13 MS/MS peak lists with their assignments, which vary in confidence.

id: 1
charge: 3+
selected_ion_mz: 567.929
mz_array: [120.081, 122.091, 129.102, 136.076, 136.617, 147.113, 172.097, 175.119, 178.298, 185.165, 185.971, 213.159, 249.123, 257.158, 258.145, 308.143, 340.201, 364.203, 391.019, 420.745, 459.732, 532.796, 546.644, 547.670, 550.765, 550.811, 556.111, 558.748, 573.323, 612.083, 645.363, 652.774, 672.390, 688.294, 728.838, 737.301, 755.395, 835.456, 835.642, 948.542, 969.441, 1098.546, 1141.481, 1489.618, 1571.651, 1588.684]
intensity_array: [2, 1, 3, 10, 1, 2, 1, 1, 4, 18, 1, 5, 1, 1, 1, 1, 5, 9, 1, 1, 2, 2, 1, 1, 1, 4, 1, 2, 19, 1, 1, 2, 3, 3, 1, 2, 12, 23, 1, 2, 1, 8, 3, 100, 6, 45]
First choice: IVNAYEAWEEAEQK with a sodium ion in place of a proton (+21.982 Da) (unlocalised) - fairly high
Annotated peaks:
- 129.102: y1-H2O
- 136.076: Y immonium
- 147.113: y1
- 185.165: a2
- 213.159: b2
- 249.123: y4 2+
- 257.158: y2-H2O
- 258.145: y2-NH3
- 652.774: y10 2+
- 688.294: y11 2+
- 737.301: y6-H2O
- 1141.481: y9
- 1489.618: y12
- 1571.651: y13-NH3
- 1588.684: y13

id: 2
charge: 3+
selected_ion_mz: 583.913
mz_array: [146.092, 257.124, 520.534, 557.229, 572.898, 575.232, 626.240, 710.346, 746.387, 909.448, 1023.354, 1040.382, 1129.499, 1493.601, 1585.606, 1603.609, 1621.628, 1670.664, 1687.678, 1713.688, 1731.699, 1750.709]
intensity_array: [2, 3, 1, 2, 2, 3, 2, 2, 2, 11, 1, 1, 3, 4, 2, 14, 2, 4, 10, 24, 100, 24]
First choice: QQIEEATSDYDREK, carrying a calcium ion in place of two protons (+37.947 Da) at an undetermined site - low
Annotated peaks:
- 257.124: b2
- 626.240: y10 2+
- 710.346: y5
- 1023.354: b9-NH3
- 1040.382: b9
- 1493.601: y12
- 1585.606: b13-H2O
- 1603.609: b13

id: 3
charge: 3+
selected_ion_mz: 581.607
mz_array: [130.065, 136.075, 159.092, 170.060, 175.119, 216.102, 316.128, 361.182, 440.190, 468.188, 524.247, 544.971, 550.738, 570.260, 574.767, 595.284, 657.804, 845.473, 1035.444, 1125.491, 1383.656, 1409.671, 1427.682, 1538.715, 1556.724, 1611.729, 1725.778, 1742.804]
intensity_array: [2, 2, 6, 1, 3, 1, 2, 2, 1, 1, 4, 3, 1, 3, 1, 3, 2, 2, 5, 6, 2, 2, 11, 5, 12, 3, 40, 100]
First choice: WELTIPQELAYGER with a calcium ion in place of two protons (+37.947 Da) (unlocalised) - fairly high
Annotated peaks:
- 136.075: Y immonium
- 159.092: W immonium
- 175.119: y1
- 316.128: b2
- 361.182: y3
- 524.247: y4
- 550.738: y9 2+
- 595.284: y5
- 657.804: y11 2+
- 1035.444: b8
- 1409.671: y12-H2O
- 1427.682: y12
- 1538.715: y13-H2O
- 1556.724: y13
- 1742.804: p

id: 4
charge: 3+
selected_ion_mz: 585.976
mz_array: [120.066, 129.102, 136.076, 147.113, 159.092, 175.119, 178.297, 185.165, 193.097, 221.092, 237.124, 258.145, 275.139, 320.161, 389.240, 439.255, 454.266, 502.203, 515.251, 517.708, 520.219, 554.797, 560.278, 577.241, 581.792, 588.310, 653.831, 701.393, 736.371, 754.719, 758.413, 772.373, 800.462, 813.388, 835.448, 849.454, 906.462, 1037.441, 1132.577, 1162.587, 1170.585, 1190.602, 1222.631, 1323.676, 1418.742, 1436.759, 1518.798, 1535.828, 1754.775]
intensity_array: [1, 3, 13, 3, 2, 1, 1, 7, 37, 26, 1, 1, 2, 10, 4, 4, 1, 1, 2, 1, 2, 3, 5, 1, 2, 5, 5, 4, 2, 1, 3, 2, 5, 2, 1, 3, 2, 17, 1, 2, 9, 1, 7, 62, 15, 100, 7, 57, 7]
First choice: GYVLTNNH[Carbamidomethyl]VINQAQK - medium
Annotated peaks:
- 129.102: y1-H2O
- 136.076: Y immonium
- 147.113: y1
- 193.097: a2
- 221.092: b2
- 258.145: y2-NH3
- 320.161: b3
- 554.797: y9 2+
- 588.310: y5
- 653.831: y11-NH3 2+
- 701.393: y6
- 800.462: y7
- 1222.631: y10
- 1323.676: y11
- 1418.742: y12-H2O
- 1436.759: y12
- 1518.798: y13-NH3
- 1535.828: y13

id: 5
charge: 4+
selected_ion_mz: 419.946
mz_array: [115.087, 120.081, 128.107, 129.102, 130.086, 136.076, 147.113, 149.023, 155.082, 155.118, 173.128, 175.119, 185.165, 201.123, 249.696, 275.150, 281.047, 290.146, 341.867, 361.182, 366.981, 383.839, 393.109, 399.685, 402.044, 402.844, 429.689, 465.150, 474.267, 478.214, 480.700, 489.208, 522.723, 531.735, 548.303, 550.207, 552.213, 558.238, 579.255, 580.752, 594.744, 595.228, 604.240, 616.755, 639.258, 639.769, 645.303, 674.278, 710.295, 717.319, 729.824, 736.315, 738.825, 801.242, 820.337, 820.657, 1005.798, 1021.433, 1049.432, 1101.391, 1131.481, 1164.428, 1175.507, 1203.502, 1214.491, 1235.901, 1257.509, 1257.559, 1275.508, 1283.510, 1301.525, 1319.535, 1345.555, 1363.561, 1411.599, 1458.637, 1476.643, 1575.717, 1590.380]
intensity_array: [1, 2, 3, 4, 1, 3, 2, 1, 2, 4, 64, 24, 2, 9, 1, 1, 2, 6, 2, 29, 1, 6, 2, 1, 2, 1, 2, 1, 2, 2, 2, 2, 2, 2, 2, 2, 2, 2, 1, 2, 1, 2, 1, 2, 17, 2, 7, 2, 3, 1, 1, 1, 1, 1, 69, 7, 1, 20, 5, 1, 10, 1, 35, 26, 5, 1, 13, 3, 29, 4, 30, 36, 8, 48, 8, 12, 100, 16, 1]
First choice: unassigned

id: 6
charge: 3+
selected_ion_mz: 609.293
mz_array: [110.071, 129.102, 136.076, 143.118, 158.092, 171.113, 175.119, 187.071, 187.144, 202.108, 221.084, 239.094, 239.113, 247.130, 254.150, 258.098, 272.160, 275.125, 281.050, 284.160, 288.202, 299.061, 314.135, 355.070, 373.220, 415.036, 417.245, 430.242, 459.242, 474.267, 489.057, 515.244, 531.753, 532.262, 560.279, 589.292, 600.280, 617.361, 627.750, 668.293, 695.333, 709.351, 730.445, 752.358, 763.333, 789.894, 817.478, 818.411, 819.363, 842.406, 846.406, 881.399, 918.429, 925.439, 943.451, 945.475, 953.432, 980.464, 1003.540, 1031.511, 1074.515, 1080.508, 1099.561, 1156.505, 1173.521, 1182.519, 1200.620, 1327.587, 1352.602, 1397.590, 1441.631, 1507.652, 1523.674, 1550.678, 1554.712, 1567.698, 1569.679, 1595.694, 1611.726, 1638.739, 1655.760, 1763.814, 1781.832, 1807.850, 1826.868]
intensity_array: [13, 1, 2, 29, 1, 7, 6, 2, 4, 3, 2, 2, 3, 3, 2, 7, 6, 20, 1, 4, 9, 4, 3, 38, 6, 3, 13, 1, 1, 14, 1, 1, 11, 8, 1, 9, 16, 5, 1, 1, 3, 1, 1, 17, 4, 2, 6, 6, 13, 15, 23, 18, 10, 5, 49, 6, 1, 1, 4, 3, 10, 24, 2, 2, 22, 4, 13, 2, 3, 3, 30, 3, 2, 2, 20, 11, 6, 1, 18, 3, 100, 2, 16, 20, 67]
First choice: no reliable match

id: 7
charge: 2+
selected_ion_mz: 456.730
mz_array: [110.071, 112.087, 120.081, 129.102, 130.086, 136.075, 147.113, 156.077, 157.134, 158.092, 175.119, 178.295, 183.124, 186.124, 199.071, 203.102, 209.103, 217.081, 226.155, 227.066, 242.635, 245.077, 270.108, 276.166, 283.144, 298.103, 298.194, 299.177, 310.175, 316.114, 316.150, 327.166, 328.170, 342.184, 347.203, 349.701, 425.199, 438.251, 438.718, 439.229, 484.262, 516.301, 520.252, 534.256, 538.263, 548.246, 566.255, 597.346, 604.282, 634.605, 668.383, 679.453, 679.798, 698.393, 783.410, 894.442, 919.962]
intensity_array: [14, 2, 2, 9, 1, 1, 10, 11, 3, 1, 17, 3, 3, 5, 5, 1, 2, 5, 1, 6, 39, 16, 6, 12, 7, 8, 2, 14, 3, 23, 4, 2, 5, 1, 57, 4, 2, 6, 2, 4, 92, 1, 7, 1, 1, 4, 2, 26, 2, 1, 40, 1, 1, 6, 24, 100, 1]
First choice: EDALHATR - high
Formula: C37H61N13O14; Calculated monoisotopic mass: 911.4461 Da; Matched intensity: 64%
Annotated peaks:
- 110.071: H immonium
- 112.087: R-NH3 immonium
- 158.092: y1-NH3
- 175.119: y1
- 209.103: internal-HA
- 217.081: a2
- 227.066: b2-H2O
- 242.635: y4 2+
- 245.077: b2
- 276.166: y2
- 298.103: b3-H2O
- 299.177: y5 2+
- 316.114: b3
- 347.203: y3
- 484.262: y4
- 538.263: a5
- 548.246: b5-H2O
- 566.255: b5
- 597.346: y5
- 668.383: y6
- 783.410: y7

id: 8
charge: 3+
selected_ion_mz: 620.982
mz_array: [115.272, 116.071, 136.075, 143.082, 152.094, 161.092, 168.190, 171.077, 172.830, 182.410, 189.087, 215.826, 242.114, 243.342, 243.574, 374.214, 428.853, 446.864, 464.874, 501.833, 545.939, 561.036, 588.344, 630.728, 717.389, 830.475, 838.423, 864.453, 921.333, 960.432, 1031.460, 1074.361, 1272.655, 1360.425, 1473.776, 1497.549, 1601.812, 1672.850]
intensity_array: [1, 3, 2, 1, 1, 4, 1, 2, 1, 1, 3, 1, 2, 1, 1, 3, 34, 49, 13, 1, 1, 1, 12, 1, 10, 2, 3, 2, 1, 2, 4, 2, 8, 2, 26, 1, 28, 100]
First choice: STAESIVYSALETLAQR + a sodium ion in place of a proton (+21.982 Da) (site open) - fairly high
Annotated peaks:
- 136.075: Y immonium
- 152.094: y2 2+
- 161.092: a2
- 171.077: b2-H2O
- 189.087: b2
- 242.114: b3-H2O
- 374.214: y3
- 588.344: y5
- 717.389: y6
- 830.475: y7
- 960.432: b9
- 1031.460: b10
- 1601.812: y14
- 1672.850: y15

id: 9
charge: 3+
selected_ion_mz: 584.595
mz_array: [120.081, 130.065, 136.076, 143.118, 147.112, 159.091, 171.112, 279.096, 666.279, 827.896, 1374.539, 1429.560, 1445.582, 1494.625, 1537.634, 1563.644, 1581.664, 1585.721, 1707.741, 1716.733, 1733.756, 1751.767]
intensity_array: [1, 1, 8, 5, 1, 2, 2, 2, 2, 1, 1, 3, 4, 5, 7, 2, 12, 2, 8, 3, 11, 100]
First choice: unidentified

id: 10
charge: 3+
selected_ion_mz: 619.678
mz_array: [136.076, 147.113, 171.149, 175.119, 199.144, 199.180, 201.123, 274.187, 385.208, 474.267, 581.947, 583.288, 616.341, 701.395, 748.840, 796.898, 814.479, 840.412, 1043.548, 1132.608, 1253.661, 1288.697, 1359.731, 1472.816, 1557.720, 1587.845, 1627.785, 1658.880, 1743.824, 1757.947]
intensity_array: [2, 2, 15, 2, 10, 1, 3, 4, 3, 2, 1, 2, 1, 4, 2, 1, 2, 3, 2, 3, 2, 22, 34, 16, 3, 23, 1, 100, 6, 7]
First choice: no reliable match

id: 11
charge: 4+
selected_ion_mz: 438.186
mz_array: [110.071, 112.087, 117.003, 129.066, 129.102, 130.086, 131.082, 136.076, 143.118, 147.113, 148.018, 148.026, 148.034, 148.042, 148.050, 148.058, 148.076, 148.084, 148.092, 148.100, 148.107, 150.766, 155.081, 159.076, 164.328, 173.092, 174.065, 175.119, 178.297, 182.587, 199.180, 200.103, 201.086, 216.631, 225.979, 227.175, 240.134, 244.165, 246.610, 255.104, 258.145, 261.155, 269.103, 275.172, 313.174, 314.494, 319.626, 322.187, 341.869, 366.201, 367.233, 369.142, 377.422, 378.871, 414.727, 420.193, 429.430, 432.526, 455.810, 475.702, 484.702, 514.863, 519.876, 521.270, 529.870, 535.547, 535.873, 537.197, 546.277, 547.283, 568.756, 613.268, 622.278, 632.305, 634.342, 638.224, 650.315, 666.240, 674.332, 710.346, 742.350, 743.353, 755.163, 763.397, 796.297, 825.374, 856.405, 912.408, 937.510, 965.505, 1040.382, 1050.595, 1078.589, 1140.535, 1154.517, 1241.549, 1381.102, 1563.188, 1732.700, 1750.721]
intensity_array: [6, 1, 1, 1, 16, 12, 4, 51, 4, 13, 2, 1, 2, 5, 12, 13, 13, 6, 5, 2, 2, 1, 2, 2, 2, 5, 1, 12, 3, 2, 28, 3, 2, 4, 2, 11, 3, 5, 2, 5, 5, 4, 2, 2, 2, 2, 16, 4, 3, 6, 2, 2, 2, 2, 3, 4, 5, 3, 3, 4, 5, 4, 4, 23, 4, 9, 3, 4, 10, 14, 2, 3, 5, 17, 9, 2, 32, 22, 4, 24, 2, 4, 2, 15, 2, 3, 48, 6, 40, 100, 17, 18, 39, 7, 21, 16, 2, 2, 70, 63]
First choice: QQIEEATSDYDREK plus a calcium ion in place of two protons (+37.947 Da), site not determined - fairly high
Annotated peaks:
- 112.087: R-NH3 immonium
- 129.102: y1-H2O
- 130.086: y1-NH3
- 136.076: Y immonium
- 147.113: y1
- 216.631: y3 2+
- 258.145: y2-H2O
- 537.197: b4
- 547.283: y4
- 666.240: b5
- 710.346: y5
- 825.374: y6
- 912.408: y7
- 1040.382: b9

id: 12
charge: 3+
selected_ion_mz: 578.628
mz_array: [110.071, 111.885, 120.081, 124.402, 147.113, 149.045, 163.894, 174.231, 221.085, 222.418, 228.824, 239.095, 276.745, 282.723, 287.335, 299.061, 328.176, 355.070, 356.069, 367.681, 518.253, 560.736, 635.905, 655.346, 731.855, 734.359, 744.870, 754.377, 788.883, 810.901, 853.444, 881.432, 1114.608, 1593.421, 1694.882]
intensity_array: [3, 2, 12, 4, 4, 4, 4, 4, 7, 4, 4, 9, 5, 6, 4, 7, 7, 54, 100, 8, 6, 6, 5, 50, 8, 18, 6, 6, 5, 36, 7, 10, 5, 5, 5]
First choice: LNELLEFPTPFTYK + a sodium ion in place of a proton (+21.982 Da) (site open) - very low
Annotated peaks:
- 120.081: F immonium
- 147.113: y1
- 328.176: y5 2+
- 655.346: y5
- 734.359: b6
- 744.870: y12-H2O 2+
- 810.901: y13 2+
- 853.444: y7
- 881.432: b7

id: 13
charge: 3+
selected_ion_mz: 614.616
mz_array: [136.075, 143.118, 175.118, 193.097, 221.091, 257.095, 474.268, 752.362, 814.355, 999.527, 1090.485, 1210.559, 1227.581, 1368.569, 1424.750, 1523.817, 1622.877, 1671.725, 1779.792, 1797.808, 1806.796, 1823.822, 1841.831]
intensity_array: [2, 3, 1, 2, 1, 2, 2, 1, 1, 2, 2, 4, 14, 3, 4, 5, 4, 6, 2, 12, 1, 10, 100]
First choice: GITINTSHVEYDTPTR, carrying a calcium ion in place of two protons (+37.947 Da) at an undetermined site - low
Annotated peaks:
- 136.075: Y immonium
- 143.118: a2
- 175.118: y1
- 474.268: y4
- 752.362: y6
- 1090.485: b10
- 1368.569: b12
- 1671.725: y14
- 1841.831: p

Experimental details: The sample was digested using trypsin. The data come from Orbitrap Fusion Lumos. Multiply charged fragments may be listed at their singly charged m/z, since the data were charge-deconvoluted.